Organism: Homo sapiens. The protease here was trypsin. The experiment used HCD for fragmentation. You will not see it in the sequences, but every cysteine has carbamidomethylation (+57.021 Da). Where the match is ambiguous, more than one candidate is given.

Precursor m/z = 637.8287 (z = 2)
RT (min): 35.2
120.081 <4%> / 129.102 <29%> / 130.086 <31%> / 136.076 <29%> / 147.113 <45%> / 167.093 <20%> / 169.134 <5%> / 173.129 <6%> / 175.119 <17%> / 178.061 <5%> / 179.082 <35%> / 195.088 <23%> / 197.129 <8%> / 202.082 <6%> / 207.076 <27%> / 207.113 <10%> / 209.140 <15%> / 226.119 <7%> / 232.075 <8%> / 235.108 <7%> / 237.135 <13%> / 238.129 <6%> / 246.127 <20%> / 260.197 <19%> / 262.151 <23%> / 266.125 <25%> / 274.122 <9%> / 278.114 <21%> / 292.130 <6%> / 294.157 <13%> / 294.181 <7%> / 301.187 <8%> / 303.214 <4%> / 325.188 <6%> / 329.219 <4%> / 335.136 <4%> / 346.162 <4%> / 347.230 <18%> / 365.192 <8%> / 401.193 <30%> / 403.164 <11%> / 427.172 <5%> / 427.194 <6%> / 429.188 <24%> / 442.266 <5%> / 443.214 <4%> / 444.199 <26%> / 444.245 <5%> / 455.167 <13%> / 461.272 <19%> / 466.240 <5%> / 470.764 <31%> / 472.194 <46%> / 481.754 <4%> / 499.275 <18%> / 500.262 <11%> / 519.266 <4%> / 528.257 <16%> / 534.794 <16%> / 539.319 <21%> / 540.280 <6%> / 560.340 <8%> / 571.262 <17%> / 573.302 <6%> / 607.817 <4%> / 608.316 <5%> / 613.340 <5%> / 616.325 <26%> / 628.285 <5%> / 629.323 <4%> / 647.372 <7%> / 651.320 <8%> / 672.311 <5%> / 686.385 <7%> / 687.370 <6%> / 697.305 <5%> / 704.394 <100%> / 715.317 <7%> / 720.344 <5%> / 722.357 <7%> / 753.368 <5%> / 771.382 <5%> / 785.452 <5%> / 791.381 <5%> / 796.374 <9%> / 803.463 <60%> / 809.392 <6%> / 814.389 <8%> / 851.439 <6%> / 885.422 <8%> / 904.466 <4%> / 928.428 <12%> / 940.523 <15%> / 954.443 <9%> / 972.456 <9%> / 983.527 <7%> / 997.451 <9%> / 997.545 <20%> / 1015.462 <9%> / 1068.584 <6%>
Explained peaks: 129.102 -> y1-H2O, 130.086 -> y1-NH3, 136.076 -> Y immonium, 147.113 -> y1, 167.093 -> int GH-CO, 179.082 -> a1, 195.088 -> int GH, 202.082 -> int NS, 207.076 -> b1, 209.140 -> int HV-CO, 237.135 -> int HV, 260.197 -> y2, 266.125 -> int AGH, 278.114 -> b2, 294.157 -> int GHV, 329.219 -> y3-H2O, 335.136 -> b3, 347.230 -> y3, 365.192 -> int AGHV, 444.199 -> a4, 444.245 -> y4-NH3, 461.272 -> y4, 470.764 -> y9++, 472.194 -> b4, 499.275 -> y10++, 534.794 -> y11++, 560.340 -> y5, 571.262 -> b5, 628.285 -> b6, 647.372 -> y6, 686.385 -> y7-H2O, 687.370 -> y7-NH3, 697.305 -> b7-H2O, 704.394 -> y7, 715.317 -> b7, 785.452 -> y8-H2O, 796.374 -> b8-H2O, 803.463 -> y8, 814.389 -> b8, 928.428 -> b9, 940.523 -> y9, 997.451 -> b10-H2O, 997.545 -> y10, 1015.462 -> b10, 1068.584 -> y11
Plausible peptides:
1) [Carbamyl]-YAGHVGSVNSIK (prob. 99%)
Formula: C55H87N17O18
Precursor error: +1.1 ppm
Backbone bonds with an ion: 11 of 11
Protein match: WD repeat-containing protein 37 (WDR37, Q9Y2I8)
Residues the ladder does not order: none